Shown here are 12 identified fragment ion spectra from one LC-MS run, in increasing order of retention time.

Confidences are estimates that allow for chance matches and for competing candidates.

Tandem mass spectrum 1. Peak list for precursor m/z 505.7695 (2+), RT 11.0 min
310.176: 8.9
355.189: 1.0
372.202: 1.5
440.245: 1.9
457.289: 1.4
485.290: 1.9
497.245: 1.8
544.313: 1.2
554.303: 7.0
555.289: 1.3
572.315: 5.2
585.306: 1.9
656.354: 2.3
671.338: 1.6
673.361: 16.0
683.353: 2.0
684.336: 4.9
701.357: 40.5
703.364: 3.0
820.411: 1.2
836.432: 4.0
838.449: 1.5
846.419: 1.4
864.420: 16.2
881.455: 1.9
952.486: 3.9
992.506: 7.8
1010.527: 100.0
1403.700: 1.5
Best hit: RTNLSEYK (0.99)
Chemical formula: C43H71N13O15; Precursor error: +5.1 ppm; Share of listed intensity explained: 83%; Protein's organism: Flavobacterium johnsoniae
Interpreted peaks: {"y(2) +YK": 310.176, "b(3) +RTN": 372.202, "b(5) +LS": 572.315, "b(6) +E": 701.357, "b(7) +Y": 864.420, "b(5)-18": 554.303, "b(5)-17": 555.289, "b(6)-18": 683.353, "b(6)-17": 684.336, "a(6)": 673.361, "precursor": 1010.527}

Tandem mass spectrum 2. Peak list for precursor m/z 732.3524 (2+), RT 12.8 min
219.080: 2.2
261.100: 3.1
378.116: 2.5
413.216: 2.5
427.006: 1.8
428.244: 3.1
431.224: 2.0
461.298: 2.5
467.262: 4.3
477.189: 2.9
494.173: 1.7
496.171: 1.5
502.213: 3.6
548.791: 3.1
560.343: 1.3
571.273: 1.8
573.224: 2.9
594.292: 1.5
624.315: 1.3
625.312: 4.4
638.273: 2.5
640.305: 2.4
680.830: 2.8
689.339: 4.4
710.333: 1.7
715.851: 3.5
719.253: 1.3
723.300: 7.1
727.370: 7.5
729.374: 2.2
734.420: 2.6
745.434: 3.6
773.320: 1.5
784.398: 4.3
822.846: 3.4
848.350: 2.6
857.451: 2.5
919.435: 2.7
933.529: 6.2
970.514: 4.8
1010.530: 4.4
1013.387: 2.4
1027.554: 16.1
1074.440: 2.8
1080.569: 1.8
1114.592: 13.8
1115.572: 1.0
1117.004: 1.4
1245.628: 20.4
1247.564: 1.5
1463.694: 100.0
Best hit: SMMSGPQANTSKPK (0.90)
Chemical formula: C59H102N18O21S2; Precursor error: -0.4 ppm; Share of listed intensity explained: 64%; Protein's organism: Flavobacterium johnsoniae
Interpreted peaks: {"y(5)": 560.343, "y(7) +AN": 745.434, "y(9) +PQ": 970.514, "y(10) +G": 1027.554, "y(11) +S": 1114.592, "y(12) +M": 1245.628, "b(2) +SM": 219.080, "b(5) +MSG": 494.173, "y(8)-18^2+": 428.244, "y(10)-17": 1010.530, "y(11)-18^2+": 548.791, "b(6)-18": 573.224, "b(11)-18": 1074.440, "precursor": 1463.694, "int. NTSK": 431.224}

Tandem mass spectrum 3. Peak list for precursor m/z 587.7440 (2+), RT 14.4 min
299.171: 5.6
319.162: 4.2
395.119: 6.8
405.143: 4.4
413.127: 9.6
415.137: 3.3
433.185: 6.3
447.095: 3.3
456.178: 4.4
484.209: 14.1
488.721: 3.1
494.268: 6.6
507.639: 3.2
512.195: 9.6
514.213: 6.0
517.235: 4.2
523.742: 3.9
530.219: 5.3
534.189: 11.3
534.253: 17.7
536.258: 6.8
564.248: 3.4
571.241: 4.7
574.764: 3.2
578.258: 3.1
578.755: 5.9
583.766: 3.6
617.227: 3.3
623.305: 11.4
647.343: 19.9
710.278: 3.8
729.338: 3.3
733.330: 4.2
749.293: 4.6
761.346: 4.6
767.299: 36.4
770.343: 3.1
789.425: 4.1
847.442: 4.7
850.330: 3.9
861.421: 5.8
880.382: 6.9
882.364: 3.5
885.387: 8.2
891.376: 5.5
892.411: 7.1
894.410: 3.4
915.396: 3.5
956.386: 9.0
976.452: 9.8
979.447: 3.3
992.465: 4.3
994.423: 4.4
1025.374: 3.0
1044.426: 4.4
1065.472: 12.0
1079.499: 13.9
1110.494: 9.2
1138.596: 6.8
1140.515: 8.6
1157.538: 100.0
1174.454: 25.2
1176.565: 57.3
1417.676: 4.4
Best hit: MSADM(+15.99)ESIM(+15.99)K (0.90)
Chemical formula: C45H79N11O19S3; Precursor error: +1.6 ppm; Share of listed intensity explained: 6%; Protein's organism: Flavobacterium johnsoniae
Interpreted peaks: {"y(4)": 494.268, "y(5) +E": 623.305, "y(6) +M(+15.99)": 770.343, "b(4)": 405.143, "y(8)-64": 892.411, "b(6)-64": 617.227}

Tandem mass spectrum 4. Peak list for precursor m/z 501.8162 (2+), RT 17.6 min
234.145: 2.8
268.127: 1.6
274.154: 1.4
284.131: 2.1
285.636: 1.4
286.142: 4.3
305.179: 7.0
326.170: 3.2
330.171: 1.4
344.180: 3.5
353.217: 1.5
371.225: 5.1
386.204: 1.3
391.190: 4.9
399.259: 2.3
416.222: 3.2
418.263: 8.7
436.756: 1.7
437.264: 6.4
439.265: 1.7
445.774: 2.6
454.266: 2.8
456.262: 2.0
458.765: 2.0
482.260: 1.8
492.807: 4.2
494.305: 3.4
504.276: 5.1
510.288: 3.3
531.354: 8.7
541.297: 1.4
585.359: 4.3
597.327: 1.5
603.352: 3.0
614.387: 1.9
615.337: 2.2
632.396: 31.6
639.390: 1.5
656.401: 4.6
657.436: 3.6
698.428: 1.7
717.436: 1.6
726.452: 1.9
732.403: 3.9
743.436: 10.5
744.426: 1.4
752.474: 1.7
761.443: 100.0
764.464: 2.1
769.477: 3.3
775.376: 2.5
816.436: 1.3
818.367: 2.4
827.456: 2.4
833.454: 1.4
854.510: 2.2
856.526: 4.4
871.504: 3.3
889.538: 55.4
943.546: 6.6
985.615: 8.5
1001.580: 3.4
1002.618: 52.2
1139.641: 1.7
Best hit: LKETIIASK (0.99)
Chemical formula: C45H83N11O14; Precursor error: +5.7 ppm; Share of listed intensity explained: 73%; Protein's organism: Flavobacterium johnsoniae
Interpreted peaks: {"y(2) +SK": 234.145, "y(3) +A": 305.179, "y(4) +I": 418.263, "y(5) +I": 531.354, "y(6) +T": 632.396, "y(7) +E": 761.443, "y(8) +K": 889.538, "b(3) +LKE": 371.225, "b(5) +TI": 585.359, "b(7) +IA": 769.477, "b(8) +S": 856.526, "y(6)-18": 614.387, "y(7)-18": 743.436, "y(7)-17": 744.426, "y(8)-17^2+": 436.756, "b(3)-18": 353.217, "b(4)-18": 454.266, "precursor-18^2+": 492.807, "precursor": 1002.618, "int. ETI-18": 326.170, "int. ETI": 344.180, "int. TIIA": 399.259}

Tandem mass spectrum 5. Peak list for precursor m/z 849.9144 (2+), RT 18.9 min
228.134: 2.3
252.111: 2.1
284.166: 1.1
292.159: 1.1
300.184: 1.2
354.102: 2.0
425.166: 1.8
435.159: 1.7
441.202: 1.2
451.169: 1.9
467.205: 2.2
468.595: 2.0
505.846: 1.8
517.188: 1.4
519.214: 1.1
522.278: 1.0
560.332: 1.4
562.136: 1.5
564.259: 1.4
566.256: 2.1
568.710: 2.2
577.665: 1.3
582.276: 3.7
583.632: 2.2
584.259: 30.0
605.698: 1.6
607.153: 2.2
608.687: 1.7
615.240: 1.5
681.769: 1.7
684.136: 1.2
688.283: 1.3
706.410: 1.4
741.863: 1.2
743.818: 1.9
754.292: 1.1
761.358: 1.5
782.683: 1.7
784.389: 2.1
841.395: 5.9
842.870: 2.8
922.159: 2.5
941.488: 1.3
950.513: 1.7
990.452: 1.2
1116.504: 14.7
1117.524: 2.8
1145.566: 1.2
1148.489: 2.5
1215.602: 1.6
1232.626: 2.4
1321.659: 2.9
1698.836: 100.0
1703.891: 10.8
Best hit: NHQSPGQLQENTAFK (0.90)
Chemical formula: C72H111N23O25; Precursor error: +1.2 ppm; Share of listed intensity explained: 48%; Protein's organism: Flavobacterium johnsoniae
Interpreted peaks: {"y(8)": 950.513, "y(11) +PGQ": 1232.626, "b(2) +NH": 252.111, "b(4) +QS": 467.205, "b(5) +P": 564.259, "y(11)-17": 1215.602, "y(14)-17^2+": 784.389, "precursor-17^2+": 841.395, "precursor": 1698.836}

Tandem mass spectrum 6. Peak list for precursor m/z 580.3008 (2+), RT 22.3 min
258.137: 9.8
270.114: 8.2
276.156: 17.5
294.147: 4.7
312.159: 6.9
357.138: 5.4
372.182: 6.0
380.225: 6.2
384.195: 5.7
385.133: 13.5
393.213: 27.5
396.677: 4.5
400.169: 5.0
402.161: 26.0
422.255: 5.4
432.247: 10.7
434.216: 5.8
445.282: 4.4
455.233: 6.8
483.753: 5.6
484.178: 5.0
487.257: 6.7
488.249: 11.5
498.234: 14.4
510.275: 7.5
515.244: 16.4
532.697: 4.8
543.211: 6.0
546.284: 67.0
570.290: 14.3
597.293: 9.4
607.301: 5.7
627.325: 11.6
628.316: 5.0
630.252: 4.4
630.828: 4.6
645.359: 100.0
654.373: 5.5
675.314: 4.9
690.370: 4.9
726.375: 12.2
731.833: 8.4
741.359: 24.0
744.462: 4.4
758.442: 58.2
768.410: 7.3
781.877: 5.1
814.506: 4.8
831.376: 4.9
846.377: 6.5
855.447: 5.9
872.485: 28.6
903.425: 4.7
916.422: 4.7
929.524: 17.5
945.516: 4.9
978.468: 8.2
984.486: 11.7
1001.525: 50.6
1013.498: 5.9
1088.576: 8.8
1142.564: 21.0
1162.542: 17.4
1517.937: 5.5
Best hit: SAENLVNGVEK (0.99)
Chemical formula: C48H82N14O19; Precursor error: -0.9 ppm; Share of listed intensity explained: 51%; Protein's organism: Flavobacterium johnsoniae
Interpreted peaks: {"y(2) +EK": 276.156, "y(4) +GV": 432.247, "y(5) +N": 546.284, "y(6) +V": 645.359, "y(7) +L": 758.442, "y(8) +N": 872.485, "y(9) +E": 1001.525, "b(4)": 402.161, "b(5) +L": 515.244, "b(10)": 1013.498, "y(8)-17": 855.447, "y(9)-17": 984.486, "b(4)-17": 385.133, "b(6)-17": 597.293}

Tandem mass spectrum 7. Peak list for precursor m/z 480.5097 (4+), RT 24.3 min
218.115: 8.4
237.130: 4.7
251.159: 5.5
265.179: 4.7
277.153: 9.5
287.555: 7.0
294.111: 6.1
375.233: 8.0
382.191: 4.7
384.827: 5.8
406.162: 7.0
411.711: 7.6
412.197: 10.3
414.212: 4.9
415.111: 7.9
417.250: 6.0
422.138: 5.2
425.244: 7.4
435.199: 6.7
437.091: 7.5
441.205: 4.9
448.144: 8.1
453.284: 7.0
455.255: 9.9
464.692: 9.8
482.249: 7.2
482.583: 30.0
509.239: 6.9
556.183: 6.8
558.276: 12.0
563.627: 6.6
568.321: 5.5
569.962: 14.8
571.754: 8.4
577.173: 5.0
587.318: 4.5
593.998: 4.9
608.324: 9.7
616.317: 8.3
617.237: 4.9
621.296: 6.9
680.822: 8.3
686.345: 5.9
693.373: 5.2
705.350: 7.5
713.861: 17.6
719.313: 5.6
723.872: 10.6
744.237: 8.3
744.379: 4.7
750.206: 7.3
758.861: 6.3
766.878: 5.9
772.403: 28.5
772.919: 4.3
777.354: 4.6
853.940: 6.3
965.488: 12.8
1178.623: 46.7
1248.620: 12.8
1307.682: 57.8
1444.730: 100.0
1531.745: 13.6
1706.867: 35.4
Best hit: VLYVHESIREEFNKR (0.99)
Chemical formula: C86H135N25O25; Precursor error: +1.9 ppm; Share of listed intensity explained: 46%; Protein's organism: Flavobacterium johnsoniae
Interpreted peaks: {"y(3) +NKR": 417.250, "y(5) +EF": 693.373, "y(6)^2+ +E": 411.711, "y(9) +SIR": 1178.623, "y(10) +E": 1307.682, "y(11) +H": 1444.730, "y(11)^3+": 482.249, "y(12)^2+ +V": 772.403, "y(13) +Y": 1706.867, "y(13)^2+": 853.940, "y(11)-18^2+": 713.861, "int. LY": 277.153, "int. EEF": 406.162}

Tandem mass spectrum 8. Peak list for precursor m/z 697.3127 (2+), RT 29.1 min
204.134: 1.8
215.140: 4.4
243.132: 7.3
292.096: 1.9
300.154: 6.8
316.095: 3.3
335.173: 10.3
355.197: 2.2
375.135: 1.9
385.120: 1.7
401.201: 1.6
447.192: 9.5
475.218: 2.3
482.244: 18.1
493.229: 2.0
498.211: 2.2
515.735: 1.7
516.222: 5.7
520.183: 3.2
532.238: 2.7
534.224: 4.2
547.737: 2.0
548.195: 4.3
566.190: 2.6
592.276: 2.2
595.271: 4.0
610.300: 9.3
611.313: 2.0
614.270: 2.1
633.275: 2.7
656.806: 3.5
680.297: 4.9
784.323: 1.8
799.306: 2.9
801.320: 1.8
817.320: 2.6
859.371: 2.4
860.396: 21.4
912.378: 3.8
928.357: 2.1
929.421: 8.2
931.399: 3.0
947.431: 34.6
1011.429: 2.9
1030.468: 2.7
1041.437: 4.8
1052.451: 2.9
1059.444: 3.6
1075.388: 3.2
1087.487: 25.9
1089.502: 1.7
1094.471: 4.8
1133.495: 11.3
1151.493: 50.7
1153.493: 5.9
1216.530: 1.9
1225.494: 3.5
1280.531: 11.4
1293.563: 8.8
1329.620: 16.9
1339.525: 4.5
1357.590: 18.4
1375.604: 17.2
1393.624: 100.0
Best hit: LEGM(+15.99)SYSQFMGK (0.99)
Chemical formula: C60H92N14O20S2; Precursor error: +3.9 ppm; Share of listed intensity explained: 72%; Protein's organism: Flavobacterium johnsoniae
Interpreted peaks: {"y(2) +GK": 204.134, "y(3) +M": 335.173, "y(4) +F": 482.244, "y(5) +Q": 610.300, "y(7) +YS": 860.396, "y(8) +S": 947.431, "y(9) +M(+15.99)": 1094.471, "y(9)^2+": 547.737, "y(10) +G": 1151.493, "y(11) +E": 1280.531, "b(2) +LE": 243.132, "b(3) +G": 300.154, "b(4) +M(+15.99)": 447.192, "b(5) +S": 534.224, "b(7) +YS": 784.323, "b(8) +Q": 912.378, "b(9) +F": 1059.444, "y(6)-17": 680.297, "y(8)-18": 929.421, "y(9)-64": 1030.468, "y(9)-64^2+": 515.735, "y(10)-64": 1087.487, "y(10)-18": 1133.495, "y(11)-64": 1216.530, "b(5)-18": 516.222, "b(9)-18": 1041.437, "a(2)": 215.140, "precursor": 1393.624, "int. GM(+15.99)S": 292.096}

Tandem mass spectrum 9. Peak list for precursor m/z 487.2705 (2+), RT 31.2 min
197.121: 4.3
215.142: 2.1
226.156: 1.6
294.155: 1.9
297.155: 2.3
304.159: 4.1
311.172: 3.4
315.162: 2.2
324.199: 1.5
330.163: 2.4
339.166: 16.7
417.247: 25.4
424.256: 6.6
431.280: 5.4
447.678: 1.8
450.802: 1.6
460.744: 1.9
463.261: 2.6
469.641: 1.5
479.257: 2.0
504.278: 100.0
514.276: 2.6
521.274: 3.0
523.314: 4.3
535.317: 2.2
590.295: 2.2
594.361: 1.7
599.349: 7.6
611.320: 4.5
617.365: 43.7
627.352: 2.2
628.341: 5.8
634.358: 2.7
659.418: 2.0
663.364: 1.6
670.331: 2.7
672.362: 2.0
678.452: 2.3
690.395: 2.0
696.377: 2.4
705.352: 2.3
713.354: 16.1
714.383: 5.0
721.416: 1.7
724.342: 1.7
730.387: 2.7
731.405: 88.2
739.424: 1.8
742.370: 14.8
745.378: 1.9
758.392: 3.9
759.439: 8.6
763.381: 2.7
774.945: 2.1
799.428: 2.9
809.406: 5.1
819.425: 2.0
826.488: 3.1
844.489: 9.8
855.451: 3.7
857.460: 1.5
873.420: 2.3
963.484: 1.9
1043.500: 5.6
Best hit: ELNISLER (0.99)
Chemical formula: C41H72N12O15; Precursor error: +2.5 ppm; Share of listed intensity explained: 64%; Protein's organism: Flavobacterium johnsoniae
Interpreted peaks: {"y(2) +ER": 304.159, "y(3) +L": 417.247, "y(4) +S": 504.278, "y(5) +I": 617.365, "y(6) +N": 731.405, "y(7) +L": 844.489, "b(7)": 799.428, "y(5)-18": 599.349, "y(6)-17": 714.383, "y(7)-18": 826.488, "b(3)-18": 339.166, "a(2)": 215.142}

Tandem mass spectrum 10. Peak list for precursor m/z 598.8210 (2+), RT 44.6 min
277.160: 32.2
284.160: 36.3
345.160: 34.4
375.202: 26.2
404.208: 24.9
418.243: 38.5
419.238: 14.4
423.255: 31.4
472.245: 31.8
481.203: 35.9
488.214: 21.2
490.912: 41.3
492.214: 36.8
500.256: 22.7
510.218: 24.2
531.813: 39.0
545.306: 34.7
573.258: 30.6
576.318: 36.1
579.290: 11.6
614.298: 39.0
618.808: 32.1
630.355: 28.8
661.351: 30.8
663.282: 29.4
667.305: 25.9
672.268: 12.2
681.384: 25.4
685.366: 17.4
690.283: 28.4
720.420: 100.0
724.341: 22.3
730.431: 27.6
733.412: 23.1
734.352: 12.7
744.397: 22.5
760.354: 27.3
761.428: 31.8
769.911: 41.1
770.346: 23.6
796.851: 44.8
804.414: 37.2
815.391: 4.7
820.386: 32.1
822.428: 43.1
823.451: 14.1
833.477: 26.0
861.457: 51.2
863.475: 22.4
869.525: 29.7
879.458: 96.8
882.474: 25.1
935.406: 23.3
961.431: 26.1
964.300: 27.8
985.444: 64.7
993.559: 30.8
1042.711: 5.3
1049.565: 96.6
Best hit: FGLGGFTEALGK (0.90)
Chemical formula: C56H85N13O16; Precursor error: +3.1 ppm; Share of listed intensity explained: 19%; Protein's organism: Flavobacterium johnsoniae
Interpreted peaks: {"y(8)": 822.428, "y(9) +G": 879.458, "y(11) +GL": 1049.565, "b(4)": 375.202, "b(6) +GF": 579.290, "y(8)-18": 804.414, "y(9)-18": 861.457}

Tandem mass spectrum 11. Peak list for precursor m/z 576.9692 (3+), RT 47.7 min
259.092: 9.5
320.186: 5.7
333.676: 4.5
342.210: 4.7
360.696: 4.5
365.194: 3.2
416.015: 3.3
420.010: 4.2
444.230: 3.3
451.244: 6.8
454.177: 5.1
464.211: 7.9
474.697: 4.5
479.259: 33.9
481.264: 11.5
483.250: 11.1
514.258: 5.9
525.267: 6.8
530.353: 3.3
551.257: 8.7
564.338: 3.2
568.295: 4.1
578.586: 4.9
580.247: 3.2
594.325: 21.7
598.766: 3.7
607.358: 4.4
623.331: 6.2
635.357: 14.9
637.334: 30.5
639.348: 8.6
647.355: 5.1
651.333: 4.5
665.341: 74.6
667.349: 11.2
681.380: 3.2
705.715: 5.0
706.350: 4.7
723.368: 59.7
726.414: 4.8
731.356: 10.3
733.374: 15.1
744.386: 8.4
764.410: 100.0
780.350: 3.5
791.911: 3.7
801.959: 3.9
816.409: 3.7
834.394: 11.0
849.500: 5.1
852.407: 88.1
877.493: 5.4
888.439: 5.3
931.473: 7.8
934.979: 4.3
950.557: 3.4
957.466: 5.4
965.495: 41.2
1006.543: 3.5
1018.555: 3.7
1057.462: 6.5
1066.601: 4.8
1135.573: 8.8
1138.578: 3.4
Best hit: LHDIWVLEELNGYK (0.99)
Chemical formula: C81H121N19O23; Precursor error: -1.4 ppm; Share of listed intensity explained: 63%; Protein's organism: Flavobacterium johnsoniae
Interpreted peaks: {"y(5)": 594.325, "y(6) +E": 723.368, "y(7) +E": 852.407, "y(8) +L": 965.495, "y(8)^2+": 483.250, "b(4)": 479.259, "b(5) +W": 665.341, "b(6) +V": 764.410, "b(7) +L": 877.493, "b(8) +E": 1006.543, "b(9) +E": 1135.573, "b(9)^2+": 568.295, "y(4)-17": 464.211, "y(6)-17": 706.350, "y(7)-18": 834.394, "a(7)": 849.500, "int. EE": 259.092}

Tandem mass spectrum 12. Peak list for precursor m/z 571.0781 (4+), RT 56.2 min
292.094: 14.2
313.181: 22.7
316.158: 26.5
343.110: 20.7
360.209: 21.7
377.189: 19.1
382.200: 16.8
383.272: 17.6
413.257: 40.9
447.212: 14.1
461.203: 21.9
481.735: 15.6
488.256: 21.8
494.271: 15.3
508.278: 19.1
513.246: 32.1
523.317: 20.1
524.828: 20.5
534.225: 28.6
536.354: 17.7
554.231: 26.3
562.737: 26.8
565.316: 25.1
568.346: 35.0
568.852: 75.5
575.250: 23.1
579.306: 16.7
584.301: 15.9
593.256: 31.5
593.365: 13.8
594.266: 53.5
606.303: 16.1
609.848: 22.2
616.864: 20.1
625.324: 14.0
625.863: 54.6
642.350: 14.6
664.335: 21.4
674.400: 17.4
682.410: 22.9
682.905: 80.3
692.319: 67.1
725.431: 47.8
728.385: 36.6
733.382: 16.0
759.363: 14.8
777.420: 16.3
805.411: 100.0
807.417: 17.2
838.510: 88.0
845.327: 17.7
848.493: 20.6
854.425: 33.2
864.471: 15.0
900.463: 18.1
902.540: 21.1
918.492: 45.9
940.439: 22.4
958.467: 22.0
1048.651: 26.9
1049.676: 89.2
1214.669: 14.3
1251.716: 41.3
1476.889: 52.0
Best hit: DKGYEVLLLDSPIISHLIQK (0.90)
Chemical formula: C105H173N25O31; Precursor error: +4.5 ppm; Share of listed intensity explained: 35%; Protein's organism: Flavobacterium johnsoniae
Interpreted peaks: {"y(6)": 725.431, "y(7) +I": 838.510, "y(9) +PI": 1048.651, "y(9)^2+": 524.828, "y(10)^2+ +S": 568.346, "y(11)^2+ +D": 625.863, "y(12)^2+ +L": 682.410, "y(13) +L": 1476.889, "b(5)": 593.256, "b(6) +V": 692.319, "b(7) +L": 805.411, "b(8) +L": 918.492, "y(11)-18^2+": 616.864, "b(5)-18": 575.250, "a(6)": 664.335}

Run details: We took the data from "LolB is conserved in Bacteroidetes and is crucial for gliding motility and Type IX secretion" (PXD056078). The origin of the sample is Flavobacterium johnsoniae. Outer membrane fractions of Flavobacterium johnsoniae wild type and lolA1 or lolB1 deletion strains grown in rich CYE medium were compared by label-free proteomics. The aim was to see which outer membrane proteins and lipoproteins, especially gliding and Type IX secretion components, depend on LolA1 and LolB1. Proteins were proteolysed with trypsin. The spectra were recorded on timsTOF Pro.